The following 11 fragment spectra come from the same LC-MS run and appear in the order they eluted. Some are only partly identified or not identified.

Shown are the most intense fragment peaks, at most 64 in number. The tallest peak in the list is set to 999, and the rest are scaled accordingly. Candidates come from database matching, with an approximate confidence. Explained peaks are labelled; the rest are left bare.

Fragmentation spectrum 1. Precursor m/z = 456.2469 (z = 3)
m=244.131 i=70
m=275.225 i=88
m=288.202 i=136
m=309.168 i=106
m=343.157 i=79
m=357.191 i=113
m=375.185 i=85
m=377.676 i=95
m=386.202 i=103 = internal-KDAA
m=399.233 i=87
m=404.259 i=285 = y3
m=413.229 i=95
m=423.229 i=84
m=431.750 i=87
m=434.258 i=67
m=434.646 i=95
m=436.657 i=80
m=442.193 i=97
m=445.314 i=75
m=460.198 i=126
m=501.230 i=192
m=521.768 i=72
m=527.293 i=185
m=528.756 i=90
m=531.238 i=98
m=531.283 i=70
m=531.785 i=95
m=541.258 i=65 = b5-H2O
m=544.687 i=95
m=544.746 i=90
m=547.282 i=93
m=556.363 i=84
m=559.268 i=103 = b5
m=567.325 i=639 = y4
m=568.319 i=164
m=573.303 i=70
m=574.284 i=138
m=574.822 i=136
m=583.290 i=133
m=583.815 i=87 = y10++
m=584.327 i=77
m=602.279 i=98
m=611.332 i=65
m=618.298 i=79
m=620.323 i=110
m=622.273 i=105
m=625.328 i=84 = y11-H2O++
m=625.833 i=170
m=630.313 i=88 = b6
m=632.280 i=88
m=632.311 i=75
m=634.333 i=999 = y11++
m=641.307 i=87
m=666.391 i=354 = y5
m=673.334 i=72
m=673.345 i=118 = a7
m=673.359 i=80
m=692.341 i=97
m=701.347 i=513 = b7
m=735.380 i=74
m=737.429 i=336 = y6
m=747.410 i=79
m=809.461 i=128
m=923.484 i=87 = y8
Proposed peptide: VTDKDAAVYTRK - very strong, 99%
Chemical formula: C59H99N17O20
Order taken from the database: D3-K4, T10-K12

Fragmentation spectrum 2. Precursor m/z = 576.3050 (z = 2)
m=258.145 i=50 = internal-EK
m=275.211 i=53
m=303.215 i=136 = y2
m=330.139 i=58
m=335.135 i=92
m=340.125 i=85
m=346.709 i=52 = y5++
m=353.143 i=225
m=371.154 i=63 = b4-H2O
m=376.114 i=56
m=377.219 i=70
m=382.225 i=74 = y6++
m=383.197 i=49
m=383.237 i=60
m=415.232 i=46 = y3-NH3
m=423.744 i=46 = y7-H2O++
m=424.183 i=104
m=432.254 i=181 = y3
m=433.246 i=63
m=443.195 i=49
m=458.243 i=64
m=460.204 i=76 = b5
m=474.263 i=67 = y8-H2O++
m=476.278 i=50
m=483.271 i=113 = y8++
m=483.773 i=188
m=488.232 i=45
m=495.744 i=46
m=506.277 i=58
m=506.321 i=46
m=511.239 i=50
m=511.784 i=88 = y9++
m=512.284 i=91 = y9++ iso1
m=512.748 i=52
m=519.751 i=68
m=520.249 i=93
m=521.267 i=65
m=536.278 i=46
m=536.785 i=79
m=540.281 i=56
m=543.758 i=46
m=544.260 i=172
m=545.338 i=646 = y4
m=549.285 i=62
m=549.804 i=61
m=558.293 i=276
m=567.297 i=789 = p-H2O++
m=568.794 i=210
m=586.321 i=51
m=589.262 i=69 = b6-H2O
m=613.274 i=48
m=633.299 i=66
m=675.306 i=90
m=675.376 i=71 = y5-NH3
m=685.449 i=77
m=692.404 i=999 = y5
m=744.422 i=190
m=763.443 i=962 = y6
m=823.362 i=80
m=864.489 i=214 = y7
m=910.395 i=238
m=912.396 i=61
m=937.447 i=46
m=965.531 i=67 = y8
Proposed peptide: EGTTAFLEKR - very strong, 99%
Chemical formula: C50H82N14O17
Order taken from the database: K9-R10

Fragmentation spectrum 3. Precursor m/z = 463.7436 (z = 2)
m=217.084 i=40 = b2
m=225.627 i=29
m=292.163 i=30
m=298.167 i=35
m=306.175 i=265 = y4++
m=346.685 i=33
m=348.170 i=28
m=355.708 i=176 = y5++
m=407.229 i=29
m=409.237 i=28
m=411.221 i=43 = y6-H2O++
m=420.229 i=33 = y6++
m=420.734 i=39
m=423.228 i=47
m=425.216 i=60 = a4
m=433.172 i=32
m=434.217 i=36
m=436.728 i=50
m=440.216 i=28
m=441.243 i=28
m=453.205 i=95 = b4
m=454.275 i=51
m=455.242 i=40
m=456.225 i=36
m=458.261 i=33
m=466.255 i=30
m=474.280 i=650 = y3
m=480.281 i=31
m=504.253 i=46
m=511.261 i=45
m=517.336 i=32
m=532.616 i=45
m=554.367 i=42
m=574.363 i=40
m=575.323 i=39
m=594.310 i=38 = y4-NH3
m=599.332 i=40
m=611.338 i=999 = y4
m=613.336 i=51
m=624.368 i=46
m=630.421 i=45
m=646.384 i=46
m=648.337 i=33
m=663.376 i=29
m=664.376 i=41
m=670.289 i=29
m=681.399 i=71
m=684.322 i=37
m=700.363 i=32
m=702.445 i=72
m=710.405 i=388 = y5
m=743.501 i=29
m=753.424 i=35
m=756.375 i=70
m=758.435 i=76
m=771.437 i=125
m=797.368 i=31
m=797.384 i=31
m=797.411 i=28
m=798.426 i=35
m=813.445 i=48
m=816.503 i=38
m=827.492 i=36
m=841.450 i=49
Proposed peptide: SEVHWIR - strong, 90%
Chemical formula: C42H63N13O11
Source protein: tRNA-specific 2-thiouridylase MnmA (mnmA, A0ABN0DNL8)
Order taken from the database: W5-R7

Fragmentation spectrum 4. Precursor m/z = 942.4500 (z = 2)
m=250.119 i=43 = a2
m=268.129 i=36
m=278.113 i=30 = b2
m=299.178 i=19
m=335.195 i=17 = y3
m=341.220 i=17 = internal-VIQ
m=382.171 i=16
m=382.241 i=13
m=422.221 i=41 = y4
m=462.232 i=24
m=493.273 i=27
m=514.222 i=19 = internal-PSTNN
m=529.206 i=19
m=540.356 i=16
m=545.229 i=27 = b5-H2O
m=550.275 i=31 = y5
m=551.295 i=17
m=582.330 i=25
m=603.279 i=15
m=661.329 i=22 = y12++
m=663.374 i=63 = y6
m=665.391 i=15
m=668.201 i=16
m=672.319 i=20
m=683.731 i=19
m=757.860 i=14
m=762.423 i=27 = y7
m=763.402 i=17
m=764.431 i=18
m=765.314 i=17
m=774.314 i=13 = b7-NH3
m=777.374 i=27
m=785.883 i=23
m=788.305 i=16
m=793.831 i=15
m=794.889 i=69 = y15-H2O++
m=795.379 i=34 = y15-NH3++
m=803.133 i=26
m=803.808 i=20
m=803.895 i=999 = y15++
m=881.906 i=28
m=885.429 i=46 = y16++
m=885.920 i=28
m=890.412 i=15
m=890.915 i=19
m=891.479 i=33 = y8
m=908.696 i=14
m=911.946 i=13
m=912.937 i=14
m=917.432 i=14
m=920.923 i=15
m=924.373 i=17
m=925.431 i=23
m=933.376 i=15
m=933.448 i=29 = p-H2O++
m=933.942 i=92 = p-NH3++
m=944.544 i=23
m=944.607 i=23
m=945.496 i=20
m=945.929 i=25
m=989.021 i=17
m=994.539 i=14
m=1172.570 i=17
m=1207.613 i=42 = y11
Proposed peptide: NYPSTNNTTEVIQSTSK - very strong, 99%
Chemical formula: C78H126N22O32
Order taken from the database: P3-T5, N7-T9, T15-K17

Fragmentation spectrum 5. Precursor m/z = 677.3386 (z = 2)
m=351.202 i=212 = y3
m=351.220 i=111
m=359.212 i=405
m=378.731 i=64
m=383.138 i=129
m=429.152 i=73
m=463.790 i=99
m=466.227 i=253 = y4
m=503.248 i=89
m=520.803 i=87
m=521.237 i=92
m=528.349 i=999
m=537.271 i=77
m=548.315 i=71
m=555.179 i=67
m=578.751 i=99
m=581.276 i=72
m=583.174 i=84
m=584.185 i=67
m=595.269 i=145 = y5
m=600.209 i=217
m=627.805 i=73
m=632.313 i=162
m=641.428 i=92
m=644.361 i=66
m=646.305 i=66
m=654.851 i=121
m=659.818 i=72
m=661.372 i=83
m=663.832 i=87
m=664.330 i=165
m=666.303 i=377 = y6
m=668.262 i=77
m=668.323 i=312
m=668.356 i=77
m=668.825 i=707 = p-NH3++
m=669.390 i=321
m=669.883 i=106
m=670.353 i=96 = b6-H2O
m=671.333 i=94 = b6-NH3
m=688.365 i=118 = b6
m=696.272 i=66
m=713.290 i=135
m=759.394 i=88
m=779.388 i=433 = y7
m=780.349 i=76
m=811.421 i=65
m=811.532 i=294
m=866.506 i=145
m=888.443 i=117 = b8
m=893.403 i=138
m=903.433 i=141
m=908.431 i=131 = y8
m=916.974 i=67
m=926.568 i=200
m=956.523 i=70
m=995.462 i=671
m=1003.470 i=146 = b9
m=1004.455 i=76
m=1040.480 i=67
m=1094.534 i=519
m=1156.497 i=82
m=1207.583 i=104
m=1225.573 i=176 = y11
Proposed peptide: KM(ox)VAELAEDGFK - very strong, 99%
Chemical formula: C59H96N14O20S
Order taken from the database: M2-A4, G10-K12

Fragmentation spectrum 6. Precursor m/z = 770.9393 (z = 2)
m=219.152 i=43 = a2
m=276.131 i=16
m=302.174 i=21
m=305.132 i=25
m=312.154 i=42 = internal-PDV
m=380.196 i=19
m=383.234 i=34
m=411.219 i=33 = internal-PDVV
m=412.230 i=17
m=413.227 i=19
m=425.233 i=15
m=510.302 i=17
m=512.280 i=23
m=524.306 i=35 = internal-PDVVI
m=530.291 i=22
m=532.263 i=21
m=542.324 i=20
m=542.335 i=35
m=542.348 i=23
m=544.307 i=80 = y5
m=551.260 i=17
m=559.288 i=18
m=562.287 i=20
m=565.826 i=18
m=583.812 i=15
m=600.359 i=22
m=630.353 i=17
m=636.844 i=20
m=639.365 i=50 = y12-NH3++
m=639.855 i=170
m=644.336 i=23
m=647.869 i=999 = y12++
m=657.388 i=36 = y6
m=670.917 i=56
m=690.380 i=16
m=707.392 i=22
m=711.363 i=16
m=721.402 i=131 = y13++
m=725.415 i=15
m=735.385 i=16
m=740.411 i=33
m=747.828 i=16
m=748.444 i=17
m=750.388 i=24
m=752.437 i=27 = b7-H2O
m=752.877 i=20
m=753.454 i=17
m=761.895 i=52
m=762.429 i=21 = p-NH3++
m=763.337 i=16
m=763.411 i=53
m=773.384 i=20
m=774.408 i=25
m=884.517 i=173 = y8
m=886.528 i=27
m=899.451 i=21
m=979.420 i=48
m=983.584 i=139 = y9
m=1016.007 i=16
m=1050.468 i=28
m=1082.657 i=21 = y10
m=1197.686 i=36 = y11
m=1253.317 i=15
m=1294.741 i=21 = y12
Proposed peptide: VFPDVVINLPDGKK - very strong, 99%
Chemical formula: C72H117N17O20
Order taken from the database: I7-N8, P10-K14

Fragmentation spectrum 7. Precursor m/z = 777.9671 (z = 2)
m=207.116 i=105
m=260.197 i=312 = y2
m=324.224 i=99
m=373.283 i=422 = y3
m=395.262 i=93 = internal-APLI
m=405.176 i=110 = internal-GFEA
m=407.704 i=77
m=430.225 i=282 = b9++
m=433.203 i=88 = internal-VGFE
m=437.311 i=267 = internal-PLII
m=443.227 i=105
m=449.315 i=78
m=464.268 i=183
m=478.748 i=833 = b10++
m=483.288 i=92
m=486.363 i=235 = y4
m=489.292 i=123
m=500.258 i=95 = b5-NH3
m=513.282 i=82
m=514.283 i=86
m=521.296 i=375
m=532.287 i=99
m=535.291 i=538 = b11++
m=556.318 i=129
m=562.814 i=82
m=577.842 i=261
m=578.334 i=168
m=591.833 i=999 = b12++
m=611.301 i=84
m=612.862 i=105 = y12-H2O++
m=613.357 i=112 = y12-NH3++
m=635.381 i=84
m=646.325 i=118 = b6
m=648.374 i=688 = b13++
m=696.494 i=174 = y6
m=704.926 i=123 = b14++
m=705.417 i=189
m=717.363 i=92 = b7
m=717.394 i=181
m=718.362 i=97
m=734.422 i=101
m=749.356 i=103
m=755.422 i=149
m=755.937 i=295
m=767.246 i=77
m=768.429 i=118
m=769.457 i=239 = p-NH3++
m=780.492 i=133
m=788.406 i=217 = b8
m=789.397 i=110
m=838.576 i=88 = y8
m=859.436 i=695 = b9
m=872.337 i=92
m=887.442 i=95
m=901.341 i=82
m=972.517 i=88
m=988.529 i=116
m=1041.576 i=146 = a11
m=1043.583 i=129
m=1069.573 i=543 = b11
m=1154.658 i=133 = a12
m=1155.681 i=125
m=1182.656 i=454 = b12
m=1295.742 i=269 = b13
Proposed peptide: GRVGFEAAAPLIIIK - very strong, 99%
Chemical formula: C73H123N19O18
Order taken from the database: G1-E6

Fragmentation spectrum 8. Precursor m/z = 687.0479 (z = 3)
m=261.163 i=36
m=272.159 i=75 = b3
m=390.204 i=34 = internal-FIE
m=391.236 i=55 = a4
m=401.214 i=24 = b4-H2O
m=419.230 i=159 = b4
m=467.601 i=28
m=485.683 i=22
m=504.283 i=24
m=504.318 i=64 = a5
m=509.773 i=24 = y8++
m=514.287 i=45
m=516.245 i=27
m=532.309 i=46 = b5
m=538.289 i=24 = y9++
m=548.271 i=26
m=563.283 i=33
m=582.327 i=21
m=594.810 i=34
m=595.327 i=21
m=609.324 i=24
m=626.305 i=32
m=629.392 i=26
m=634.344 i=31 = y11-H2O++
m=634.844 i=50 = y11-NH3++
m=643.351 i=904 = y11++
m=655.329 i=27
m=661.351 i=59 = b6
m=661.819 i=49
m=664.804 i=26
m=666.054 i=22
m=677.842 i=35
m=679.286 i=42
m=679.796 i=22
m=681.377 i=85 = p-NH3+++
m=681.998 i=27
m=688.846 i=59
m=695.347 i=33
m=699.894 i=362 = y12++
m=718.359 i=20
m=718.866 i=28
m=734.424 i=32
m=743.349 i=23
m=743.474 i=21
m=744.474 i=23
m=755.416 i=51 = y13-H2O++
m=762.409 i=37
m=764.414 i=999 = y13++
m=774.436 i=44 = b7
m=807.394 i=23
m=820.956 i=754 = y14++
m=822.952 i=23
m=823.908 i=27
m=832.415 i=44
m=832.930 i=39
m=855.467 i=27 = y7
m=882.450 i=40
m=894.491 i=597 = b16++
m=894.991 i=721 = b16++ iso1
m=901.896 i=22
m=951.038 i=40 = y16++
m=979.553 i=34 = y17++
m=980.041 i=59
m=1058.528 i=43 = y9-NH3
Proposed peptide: TGLFIELPIGYEAQVRPR - very strong, 99%
Chemical formula: C95H151N25O26
Source protein: Deoxyuridine 5'-triphosphate nucleotidohydrolase (dut, A0A1G5BW74)
Order taken from the database: P8-I9, E12-R16, P17-R18

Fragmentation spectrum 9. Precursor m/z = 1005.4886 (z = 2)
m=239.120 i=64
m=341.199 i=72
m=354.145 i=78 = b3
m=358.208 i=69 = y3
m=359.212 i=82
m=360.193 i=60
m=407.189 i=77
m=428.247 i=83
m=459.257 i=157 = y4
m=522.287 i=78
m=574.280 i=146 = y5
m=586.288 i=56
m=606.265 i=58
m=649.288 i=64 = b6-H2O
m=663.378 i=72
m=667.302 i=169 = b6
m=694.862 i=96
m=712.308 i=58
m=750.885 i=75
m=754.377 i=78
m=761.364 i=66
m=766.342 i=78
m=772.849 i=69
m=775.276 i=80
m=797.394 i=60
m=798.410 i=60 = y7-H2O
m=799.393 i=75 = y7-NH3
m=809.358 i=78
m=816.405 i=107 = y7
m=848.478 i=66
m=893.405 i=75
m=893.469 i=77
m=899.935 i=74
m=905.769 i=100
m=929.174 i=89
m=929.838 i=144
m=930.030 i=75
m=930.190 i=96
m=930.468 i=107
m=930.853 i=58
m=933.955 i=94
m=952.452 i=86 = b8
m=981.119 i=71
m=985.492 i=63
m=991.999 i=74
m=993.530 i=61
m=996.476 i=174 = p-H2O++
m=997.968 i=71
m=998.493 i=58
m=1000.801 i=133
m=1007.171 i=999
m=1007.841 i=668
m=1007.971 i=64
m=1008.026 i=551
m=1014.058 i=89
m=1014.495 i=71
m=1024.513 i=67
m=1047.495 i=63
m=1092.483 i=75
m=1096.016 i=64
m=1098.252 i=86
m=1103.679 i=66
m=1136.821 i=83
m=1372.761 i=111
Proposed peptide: HESALEWVELLEDTPNK - strong, 90%
Chemical formula: C89H136N22O31
Order taken from the database: H1-S3, A4-E6, W7-V8, E9-L10, L11-E12, P15-K17

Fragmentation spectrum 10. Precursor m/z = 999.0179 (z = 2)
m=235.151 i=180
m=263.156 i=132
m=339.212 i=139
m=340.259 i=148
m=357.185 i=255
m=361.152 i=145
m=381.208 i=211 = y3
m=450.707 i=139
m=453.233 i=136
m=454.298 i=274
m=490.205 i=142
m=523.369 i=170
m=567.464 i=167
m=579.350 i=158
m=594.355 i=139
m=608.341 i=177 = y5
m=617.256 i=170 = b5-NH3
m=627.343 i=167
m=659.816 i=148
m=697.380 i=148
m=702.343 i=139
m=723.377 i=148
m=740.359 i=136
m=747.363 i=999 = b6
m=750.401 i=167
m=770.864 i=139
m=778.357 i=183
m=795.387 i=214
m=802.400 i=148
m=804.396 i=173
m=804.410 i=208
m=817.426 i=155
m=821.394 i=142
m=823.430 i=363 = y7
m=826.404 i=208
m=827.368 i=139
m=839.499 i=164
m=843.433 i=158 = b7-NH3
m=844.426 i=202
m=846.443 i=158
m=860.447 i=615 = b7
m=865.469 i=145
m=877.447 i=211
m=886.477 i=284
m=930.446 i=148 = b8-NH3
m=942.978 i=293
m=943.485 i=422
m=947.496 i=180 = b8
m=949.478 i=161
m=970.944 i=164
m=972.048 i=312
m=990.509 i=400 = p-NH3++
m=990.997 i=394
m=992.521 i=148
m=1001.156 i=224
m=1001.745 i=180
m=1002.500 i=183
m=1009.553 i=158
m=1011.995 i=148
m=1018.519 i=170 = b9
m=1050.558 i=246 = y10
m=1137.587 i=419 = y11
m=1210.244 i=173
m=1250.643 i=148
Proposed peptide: YNIENLLSAGVTNQVFSK - strong, 90%
Chemical formula: C89H141N23O29
Order taken from the database: Y1-L6, G10-V11, T12-N13, Q14-V15, F16-K18

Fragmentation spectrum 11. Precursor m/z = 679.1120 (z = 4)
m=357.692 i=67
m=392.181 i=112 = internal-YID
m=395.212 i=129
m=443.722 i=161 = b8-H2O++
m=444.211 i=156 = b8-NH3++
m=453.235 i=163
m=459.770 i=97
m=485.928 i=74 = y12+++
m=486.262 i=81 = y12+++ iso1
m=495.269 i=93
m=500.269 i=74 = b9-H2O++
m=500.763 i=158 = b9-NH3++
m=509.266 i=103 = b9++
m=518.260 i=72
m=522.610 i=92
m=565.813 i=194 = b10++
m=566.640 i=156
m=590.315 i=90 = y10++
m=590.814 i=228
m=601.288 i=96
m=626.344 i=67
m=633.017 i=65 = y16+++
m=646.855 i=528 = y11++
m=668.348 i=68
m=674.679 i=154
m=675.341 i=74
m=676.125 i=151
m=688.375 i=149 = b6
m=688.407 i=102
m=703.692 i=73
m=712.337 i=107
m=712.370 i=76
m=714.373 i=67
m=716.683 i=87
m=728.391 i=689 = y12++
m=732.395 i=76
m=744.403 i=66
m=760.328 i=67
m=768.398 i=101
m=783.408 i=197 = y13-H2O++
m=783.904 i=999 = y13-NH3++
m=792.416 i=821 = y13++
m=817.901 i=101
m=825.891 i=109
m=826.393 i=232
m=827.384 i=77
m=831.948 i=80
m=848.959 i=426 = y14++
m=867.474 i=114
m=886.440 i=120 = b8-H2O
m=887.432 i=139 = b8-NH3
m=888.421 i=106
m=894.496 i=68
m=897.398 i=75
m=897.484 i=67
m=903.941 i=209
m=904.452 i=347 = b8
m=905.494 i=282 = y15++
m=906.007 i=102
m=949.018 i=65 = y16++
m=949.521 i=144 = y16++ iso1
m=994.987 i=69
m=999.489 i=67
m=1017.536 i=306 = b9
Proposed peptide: IKFNANESLIQYIDTEIDKAFIK - weak, 45% or IKFNANESLIQYIDTELDKAFIK - weak, 45%

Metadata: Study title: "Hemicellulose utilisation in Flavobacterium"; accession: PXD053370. The analysed material came from Flavobacterium sp. F52. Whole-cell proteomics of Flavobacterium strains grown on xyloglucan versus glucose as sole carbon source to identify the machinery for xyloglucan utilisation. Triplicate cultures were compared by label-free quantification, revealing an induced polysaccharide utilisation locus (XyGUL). Sample conditions: material: whole cells; medium: minimal A medium with glucose. Proteolytic enzyme: trypsin. Which instrument? Orbitrap Fusion.